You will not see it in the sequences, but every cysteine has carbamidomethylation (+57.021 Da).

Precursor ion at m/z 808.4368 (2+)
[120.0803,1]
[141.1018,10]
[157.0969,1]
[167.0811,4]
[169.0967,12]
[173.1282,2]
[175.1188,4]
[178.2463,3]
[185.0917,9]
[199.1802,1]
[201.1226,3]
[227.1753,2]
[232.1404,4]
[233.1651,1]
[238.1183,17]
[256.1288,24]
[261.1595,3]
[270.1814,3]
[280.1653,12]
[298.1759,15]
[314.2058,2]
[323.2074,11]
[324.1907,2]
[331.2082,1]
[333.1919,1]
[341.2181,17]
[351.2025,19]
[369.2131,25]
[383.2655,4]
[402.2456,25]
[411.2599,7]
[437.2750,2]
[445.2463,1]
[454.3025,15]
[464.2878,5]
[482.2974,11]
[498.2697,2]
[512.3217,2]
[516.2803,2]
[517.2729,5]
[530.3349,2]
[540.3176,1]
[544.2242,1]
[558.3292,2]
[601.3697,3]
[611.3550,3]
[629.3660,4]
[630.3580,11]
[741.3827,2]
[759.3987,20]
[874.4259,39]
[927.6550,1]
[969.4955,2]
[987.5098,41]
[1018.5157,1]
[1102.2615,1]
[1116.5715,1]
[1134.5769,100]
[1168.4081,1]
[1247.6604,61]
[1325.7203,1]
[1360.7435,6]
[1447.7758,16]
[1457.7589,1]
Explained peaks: {"Imm-F": 120.0803, "a2": 141.1018, "VG internal": 157.0969, "PS-H2O internal": 167.0811, "b2": 169.0967, "SI-CO internal": 173.1282, "y1": 175.1188, "PS internal": 185.0917, "II-CO internal": 199.1802, "SI internal": 201.1226, "II internal": 227.1753, "y2": 232.1404, "IF-CO internal": 233.1651, "b3-H2O": 238.1183, "b3": 256.1288, "IF internal": 261.1595, "PSI-H2O internal": 280.1653, "PSI internal": 298.1759, "SII internal": 314.2058, "y3": 331.2082, "a4": 341.2181, "b4-H2O": 351.2025, "b4": 369.2131, "y4": 402.2456, "PSII internal": 411.2599, "a5": 454.3025, "b5-H2O": 464.2878, "b5": 482.2974, "y5": 517.2729, "PSIIF internal": 558.3292, "a6": 601.3697, "b6-H2O": 611.3550, "b6": 629.3660, "y6": 630.3580, "y7-H2O": 741.3827, "y7": 759.3987, "y8": 874.4259, "y9-H2O": 969.4955, "y9": 987.5098, "y10-H2O": 1116.5715, "y10": 1134.5769, "y11": 1247.6604, "y12": 1360.7435, "y13": 1447.7758}
First choice: APSIIFIDEIDAVGR
P(correct): 99%
Modified residues: none; Formula: C73H118N18O23; Calculated mass: 1614.8617 Da; Mass error: -1.7 ppm; Intensity explained: 93%; Cleavages seen: 13 of 14; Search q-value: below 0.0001; Protein match: ATP-dependent zinc metalloprotease FtsH (ftsH, A0A2G9IGA4); Location: 285-299; Observed mass: 1614.859 Da; Order taken from the database: A1-P2

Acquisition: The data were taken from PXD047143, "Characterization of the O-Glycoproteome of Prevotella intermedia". The sample was taken from Prevotella intermedia ATCC 25611 = DSM 20706. Conditions of this sample: strain: ATCC 25611. The enzyme used for digestion was trypsin. Spectra were acquired on Orbitrap Fusion Lumos.